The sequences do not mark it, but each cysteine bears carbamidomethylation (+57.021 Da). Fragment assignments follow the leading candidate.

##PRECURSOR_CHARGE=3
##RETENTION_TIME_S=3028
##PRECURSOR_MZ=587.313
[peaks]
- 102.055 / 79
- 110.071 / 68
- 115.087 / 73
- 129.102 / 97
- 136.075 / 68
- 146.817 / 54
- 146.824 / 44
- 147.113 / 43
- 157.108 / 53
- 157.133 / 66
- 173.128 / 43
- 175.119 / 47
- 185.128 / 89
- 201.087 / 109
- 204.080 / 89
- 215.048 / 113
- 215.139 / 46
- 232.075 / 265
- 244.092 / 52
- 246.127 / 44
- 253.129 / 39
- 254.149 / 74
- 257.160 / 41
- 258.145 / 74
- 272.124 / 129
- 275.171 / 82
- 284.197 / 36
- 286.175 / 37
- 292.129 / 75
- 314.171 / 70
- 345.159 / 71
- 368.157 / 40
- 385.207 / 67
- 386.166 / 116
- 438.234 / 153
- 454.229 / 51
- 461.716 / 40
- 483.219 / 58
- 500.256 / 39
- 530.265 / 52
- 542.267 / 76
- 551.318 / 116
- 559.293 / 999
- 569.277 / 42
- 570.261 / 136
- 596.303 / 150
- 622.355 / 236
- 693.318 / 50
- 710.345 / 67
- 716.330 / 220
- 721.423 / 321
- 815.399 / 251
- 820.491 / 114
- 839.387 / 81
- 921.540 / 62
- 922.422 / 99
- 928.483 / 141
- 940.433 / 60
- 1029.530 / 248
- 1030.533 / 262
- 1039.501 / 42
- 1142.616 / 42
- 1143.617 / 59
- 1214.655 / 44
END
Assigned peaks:
- y1 +K, 147.113
- y2 +Q, 275.171
- y3 +Y, 438.234
- y4 +L, 551.318
- y5 +A, 622.355
- y6 +V, 721.423
- y7 +V, 820.491
- y8 +T, 921.540
- b2(2+) +(fo)-NK, 136.075
- b3 +D, 386.166
- b4 +P, 483.219
- b5 +L, 596.303
- b6 +N, 710.345
- b7 +E, 839.387
- b8 +T, 940.433
- b9 +V, 1039.501
- y1-H2O, 129.102
- y2-H2O, 257.160
- y2-NH3, 258.145
- b2-H2O, 253.129
- b3-H2O, 368.157
- b6-NH3, 693.318
- b8-H2O, 922.422
- b8-H2O(2+), 461.716
- internal VAL, 284.197
- internal PLNE, 454.229
- E immonium, 102.055
Best hit: (fo)-NKDPLNETVVALYQK, probable
Modified residues: formylation on the N-terminus
Formula: C78H126N20O26
Calculated monoisotopic mass: 1758.9152 Da
Intensity explained: 36%
Bond coverage: 13 of 14
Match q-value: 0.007
Source protein: Myosin-6 (MYH6, P13533)
Taxon: Homo sapiens
Measured neutral mass: 1758.917 Da

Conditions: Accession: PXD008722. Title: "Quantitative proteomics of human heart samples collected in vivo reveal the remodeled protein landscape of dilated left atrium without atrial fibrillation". The sample under study is from Homo sapiens. The sample: material: right atrium biopsy; clinical group: mitral valve regurgitation; fraction: 9. Proteolysis: trypsin. Precursors were fragmented using HCD; instrument: Q Exactive.